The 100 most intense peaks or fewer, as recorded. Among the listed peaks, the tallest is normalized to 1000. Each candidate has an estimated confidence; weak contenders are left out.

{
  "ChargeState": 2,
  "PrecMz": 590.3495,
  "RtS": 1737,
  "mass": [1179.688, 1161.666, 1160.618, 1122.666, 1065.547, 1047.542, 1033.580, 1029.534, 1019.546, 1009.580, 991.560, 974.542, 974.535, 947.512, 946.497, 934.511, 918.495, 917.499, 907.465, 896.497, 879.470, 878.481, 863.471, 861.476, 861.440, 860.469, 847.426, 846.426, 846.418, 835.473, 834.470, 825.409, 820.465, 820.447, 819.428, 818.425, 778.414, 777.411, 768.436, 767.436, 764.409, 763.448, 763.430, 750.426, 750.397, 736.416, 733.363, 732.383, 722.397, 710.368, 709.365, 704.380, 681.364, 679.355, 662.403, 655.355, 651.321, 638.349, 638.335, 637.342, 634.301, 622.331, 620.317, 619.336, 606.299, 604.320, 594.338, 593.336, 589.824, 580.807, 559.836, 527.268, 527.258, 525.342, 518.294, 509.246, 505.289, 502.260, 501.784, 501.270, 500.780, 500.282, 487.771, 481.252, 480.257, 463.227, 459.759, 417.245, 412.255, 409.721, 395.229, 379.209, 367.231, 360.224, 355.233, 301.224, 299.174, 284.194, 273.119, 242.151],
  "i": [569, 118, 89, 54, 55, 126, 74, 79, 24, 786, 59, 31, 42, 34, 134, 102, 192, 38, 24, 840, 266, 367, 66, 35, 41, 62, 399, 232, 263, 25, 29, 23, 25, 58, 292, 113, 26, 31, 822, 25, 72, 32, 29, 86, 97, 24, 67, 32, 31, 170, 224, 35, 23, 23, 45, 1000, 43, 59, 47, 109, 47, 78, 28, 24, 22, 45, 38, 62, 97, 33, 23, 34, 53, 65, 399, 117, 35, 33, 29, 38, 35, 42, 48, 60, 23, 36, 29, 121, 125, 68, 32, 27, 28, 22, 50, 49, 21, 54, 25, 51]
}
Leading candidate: GIIQIHTGNVK
Estimated confidence: secure, 99%
Mods: none; Molecular formula: C52H90N16O15; Calculated monoisotopic mass: 1178.6772 Da; Intensity explained: 57%; Bond coverage: 10 of 10; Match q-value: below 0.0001; Residues the ladder does not order: none
Peak annotations:
  242.15 int(IQ)
  273.12 int(TGN)
  284.19 b3+
  355.23 int(IIQ)
  360.22 y3+
  379.21 int(QIH)
  395.23 b4-NH3+
  412.26 b4+
  417.25 y4+
  480.26 int(QIHT)
  500.28 y5-H2O+
  501.27 y5-NH3+
  505.29 y9++
  518.29 y5+
  525.34 b5+
  637.34 y6-H2O+
  638.35 y6-H2O+ isotope
  655.36 y6+
  662.40 b6+
  750.43 y7-H2O+
  763.45 b7+
  768.44 y7+
  820.47 b8+
  878.48 y8-H2O+
  879.47 y8-NH3+
  896.50 y8+
  934.51 b9+
  991.56 y9-H2O+
  1009.58 y9+
  1033.58 b10+
  1122.67 y10+
  1179.69 p+

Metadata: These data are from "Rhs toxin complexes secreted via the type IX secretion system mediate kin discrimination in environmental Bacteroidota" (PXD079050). Sample organism: Chryseobacterium nematophagum. The study asks how Rhs toxin complexes (RtnA, RtnB, RtnC) of Chryseobacterium nematophagum are secreted and whether secretion depends on the type IX secretion system. Culture supernatant proteins (secretomes) from wild type and a T9SS mutant were compared by label-free proteomics, three replicates each. Recorded for this sample: material: culture supernatant (secreted proteins); time: overnight culture; extract: TCA precipitation. The protease here was trypsin. The experiment used timsTOF HT as its mass spectrometer.